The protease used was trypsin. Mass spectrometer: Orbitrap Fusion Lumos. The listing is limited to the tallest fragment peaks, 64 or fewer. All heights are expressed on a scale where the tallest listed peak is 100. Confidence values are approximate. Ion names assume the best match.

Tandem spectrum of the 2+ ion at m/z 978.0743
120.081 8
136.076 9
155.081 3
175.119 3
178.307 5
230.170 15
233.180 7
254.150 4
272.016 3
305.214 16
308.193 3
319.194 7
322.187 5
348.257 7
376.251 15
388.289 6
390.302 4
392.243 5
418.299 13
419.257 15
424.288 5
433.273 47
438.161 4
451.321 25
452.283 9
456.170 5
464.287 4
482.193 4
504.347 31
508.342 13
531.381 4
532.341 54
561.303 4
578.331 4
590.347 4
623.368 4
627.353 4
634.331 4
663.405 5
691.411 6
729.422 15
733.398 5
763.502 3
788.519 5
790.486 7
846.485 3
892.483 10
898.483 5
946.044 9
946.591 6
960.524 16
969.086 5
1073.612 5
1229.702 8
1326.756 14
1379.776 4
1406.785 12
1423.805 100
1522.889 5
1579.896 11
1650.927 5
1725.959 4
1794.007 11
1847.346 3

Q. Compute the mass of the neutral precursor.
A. In daltons, 1954.134, from (m/z − 1.00728) × 2.

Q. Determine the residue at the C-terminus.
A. R, arginine.

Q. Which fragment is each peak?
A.
* 175.12 = y1+
* 634.33 = y6+
* 733.40 = y7+
* 846.49 = y8+
* 960.52 = y9+
* 1073.61 = y10+
* 1229.70 = y12+
* 1326.76 = y13+
* 1423.81 = y14+
* 1522.89 = y15+
* 1579.90 = y16+
* 376.25 = b1+
* 433.27 = b2+
* 532.34 = b3+
* 578.33 = y11-NH3++
* 1406.79 = y14-NH3+
* 348.26 = a1+
* 504.35 = a3+
* 155.08 = int. PG
* 254.15 = int. GVP
* 464.29 = int. PPGVI
* 120.08 = immonium F
* 305.21 = intact tag

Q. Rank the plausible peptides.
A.
1. (tmtpro)-AGVPPGVINIVFGTGPR - 0.99

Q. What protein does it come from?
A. 2-aminomuconic semialdehyde dehydrogenase (Aldh8a1, Q8BH00), residues 197 to 213.

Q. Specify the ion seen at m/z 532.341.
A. m/z 532.341 is assigned as b3+, that is, the first 3 residues (AGV), charge 1+.

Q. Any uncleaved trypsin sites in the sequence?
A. No missed sites.

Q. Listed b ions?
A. b1, b2 and b3.